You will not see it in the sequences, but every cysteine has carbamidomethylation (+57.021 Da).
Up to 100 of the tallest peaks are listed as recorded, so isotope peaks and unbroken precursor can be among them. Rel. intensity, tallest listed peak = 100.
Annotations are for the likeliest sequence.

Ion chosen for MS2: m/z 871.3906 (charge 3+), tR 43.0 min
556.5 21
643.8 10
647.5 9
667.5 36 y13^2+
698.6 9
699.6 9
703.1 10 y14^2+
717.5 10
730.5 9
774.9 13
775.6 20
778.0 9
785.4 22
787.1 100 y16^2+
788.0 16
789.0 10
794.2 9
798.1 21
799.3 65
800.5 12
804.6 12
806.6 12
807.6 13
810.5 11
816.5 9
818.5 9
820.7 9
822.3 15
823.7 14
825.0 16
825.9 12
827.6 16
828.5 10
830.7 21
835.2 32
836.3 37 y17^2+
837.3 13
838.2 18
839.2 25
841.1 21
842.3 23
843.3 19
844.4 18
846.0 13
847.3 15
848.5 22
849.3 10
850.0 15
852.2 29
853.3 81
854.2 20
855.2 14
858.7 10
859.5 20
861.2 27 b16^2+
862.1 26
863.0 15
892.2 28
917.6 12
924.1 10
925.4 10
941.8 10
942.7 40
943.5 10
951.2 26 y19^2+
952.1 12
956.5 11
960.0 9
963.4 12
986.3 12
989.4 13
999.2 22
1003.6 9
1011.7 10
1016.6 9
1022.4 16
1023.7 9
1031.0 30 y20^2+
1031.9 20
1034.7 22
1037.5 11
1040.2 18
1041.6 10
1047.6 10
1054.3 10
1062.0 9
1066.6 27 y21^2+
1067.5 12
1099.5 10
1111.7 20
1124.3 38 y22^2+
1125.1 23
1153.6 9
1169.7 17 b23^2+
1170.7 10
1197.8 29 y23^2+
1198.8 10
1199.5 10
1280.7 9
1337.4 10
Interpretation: FAFDACNDVPAAPKESSASEGADQK (0.99)
Modifications: only the fixed ones | Formula: C110H166N30O42S | Precursor mass error: +0.1 ppm | Bonds covered: 11 of 24 | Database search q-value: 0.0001 | Neutral mass: 2611.150 Da | Residues the ladder does not order: F1-A2, N7-D8, P10-A11, P13-S16, S17-D23, Q24-K25

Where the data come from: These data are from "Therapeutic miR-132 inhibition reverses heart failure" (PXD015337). The material is from Rattus norvegicus. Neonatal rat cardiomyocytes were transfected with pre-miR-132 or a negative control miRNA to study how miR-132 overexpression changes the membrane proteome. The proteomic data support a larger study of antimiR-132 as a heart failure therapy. Sample details: material: neonatal rat cardiomyocytes, membrane protein fraction. Proteolytic enzyme: trypsin. Mass spectrometer used: Orbitrap Fusion Lumos. Expect fragment mass errors of up to 0.5 m/z.